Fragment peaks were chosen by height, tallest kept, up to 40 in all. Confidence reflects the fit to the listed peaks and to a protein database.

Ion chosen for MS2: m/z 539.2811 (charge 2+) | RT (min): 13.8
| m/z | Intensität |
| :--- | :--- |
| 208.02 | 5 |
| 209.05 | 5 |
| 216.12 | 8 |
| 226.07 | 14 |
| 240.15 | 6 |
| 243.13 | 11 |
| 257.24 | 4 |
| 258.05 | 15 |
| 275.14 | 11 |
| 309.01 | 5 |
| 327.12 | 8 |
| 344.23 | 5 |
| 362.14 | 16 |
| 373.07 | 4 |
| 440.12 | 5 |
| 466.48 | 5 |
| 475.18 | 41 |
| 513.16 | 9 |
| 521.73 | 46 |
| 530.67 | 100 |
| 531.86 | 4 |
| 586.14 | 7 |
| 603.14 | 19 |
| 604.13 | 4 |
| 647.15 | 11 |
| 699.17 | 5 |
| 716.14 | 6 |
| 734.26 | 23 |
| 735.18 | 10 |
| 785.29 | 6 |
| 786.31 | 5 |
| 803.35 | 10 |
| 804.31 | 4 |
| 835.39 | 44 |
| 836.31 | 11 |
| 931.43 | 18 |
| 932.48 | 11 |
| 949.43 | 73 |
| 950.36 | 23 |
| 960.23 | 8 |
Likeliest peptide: KNTSGDLSQK
Assignment confidence: confident
PTMs: none; Elemental formula: C43H76N14O18; Precursor error: +1.3 ppm; Bonds covered: 7 of 9; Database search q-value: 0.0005; From protein: Uncharacterized protein YoeB (yoeB, O34841); Species: Bacillus subtilis; Measured neutral mass: 1076.548 Da
Identified fragments: 226.07: b2-NH3, 243.13: b2, 257.24: y2-H2O, 258.05: y2-NH3, 275.14: y2, 327.12: b3-NH3, 362.14: y3, 475.18: y4, 530.67: precursor-H2O++, 586.14: b6-NH3, 603.14: b6, 604.13: b6 isotope, 699.17: b7-NH3, 734.26: y7, 735.18: y7 isotope, 785.29: b8-H2O, 803.35: b8, 804.31: b8 isotope, 835.39: y8, 836.31: y8 isotope, 931.43: b9, 932.48: b9 isotope, 949.43: y9, 950.36: y9 isotope

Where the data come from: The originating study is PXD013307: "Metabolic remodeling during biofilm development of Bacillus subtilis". The sample comes from Bacillus subtilis subsp. subtilis NCIB 3610 = ATCC 6051 = DSM 10. Conditions of this sample: strain: NCIB 3610; material: pellicle biofilm cells; time: 32 h. The peptides come from proteins digested with trypsin. The method of fragmentation was HCD. Low-resolution MS/MS; allow 0.5 m/z on fragment masses.